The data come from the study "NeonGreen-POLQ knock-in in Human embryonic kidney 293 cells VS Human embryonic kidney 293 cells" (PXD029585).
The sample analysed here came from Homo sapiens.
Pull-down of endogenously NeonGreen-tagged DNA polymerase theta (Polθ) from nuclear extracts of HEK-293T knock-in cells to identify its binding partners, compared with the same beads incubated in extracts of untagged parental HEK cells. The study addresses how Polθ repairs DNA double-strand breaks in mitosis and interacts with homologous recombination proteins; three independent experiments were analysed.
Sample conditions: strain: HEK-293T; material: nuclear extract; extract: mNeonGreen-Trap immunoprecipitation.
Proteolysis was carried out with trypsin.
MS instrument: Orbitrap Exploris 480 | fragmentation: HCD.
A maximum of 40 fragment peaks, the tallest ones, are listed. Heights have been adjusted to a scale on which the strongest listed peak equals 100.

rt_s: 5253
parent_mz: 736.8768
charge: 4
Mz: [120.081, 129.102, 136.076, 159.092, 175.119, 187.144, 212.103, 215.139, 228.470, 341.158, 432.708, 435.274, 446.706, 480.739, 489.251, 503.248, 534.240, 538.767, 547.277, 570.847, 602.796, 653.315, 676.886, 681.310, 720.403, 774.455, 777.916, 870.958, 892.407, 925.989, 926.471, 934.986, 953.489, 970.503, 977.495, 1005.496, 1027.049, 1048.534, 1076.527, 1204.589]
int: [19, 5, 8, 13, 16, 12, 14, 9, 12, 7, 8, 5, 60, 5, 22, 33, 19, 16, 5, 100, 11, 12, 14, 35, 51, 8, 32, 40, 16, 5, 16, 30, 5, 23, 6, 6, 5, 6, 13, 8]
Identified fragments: 175.119 [y(1)], 435.274 [y(3)], 774.455 [y(6)], 570.847 [y(9)^2+], 676.886 [y(11)^2+], 720.403 [y(12)^2+], 777.916 [y(13)^2+], 870.958 [y(14)^2+], 934.986 [y(15)^2+], 970.503 [y(16)^2+], 1027.049 [y(17)^2+], 534.240 [b(4)], 681.310 [b(5)], 341.158 [b(5)^2+], 892.407 [b(7)], 446.706 [b(7)^2+], 1005.496 [b(8)], 503.248 [b(8)^2+], 1076.527 [b(9)], 538.767 [b(9)^2+], 1204.589 [b(10)], 602.796 [b(10)^2+], 925.989 [y(15)-H2O^2+], 926.471 [y(15)-NH3^2+], 653.315 [a(5)], 977.495 [a(8)], 1048.534 [a(9)], 212.103 [int. PN], 120.081 [Imm-F], 159.092 [Imm-W]
Potential peptides: {"[Gln->pyro-Glu]-QREHFPNLAQWDSPDPLRPLEFLR": "firm"}
Chemical formula: C135H198N38O37; Monoisotopic mass: 2943.4780 Da; Backbone bonds with an ion: 13 of 23; Protein match: FLYWCH-type zinc finger-containing protein 1 (FLYWCH1, Q4VC44); Protein's organism: Homo sapiens; Order taken from the database: Q1-H4, P6-N7, P14-D15, P16-R18, P19-E21, F22-L23